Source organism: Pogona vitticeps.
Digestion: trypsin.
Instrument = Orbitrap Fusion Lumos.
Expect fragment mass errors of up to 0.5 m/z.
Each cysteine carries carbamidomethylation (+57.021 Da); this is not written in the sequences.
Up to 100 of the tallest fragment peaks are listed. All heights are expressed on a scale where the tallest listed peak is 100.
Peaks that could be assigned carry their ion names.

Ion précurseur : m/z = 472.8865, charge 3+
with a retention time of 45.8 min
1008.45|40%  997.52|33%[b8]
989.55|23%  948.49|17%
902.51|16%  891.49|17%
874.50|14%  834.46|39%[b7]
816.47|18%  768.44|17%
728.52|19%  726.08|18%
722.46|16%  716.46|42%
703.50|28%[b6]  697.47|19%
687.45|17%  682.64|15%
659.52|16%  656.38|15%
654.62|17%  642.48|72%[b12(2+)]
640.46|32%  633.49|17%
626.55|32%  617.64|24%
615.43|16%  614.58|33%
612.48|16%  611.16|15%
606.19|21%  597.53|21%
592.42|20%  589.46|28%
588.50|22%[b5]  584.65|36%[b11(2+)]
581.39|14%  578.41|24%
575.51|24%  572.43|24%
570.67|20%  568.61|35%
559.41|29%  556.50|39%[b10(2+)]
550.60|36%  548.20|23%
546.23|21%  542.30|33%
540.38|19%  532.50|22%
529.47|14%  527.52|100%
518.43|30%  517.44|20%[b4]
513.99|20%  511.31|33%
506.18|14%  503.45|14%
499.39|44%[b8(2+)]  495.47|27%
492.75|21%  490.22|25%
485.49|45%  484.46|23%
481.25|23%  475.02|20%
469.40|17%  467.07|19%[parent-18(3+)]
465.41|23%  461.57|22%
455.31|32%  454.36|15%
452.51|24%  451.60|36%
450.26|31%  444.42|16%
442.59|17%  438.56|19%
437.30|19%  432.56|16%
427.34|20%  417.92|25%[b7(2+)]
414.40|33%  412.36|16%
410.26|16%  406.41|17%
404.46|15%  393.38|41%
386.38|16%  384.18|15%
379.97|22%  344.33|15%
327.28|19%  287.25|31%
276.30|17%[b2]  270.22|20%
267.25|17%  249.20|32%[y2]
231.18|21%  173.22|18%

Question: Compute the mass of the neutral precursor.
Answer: Taking the proton mass 1.00728 off the m/z and then multiplying by 3 gives 1415.638 Da.

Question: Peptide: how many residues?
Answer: Length: 13 residues.

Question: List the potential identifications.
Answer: FKKLADMYGGGDD (very strong)

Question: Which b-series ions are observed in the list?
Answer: b2, b4, b5, b6, b7, b8, b10, b11 and b12.

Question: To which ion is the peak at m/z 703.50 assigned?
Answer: The ion observed at m/z 703.50 is b6. It represents the first 6 residues (FKKLAD), charge 1+.

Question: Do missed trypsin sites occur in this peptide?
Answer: The sequence shows 2: after K2 and K3.

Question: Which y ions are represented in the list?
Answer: y2.